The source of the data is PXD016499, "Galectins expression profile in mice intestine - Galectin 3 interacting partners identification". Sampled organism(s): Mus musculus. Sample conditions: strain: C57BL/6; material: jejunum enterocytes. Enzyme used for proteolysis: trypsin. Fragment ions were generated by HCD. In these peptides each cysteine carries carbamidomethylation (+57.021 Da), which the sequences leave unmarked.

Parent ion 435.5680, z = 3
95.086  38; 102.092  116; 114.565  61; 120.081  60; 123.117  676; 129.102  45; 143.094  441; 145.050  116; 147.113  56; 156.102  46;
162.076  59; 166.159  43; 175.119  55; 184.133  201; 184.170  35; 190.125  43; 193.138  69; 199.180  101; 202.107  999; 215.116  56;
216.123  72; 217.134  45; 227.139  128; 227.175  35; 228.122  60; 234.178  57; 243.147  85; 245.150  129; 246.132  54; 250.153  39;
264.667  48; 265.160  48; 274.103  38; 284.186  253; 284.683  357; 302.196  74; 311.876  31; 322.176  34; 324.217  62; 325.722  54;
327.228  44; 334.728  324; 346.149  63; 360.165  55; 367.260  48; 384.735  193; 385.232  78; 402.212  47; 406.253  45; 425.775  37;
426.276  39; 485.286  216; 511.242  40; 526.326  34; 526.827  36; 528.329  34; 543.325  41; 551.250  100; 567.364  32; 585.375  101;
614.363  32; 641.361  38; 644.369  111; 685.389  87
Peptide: KDIGNIISDAMK (0.30)
Neutral mass: 1303.682 Da
Peak identities: 129.10 = y1-H2O | 147.11 = y1 | 511.24 = b5-NH3 | 551.25 = y5 | 641.36 = b6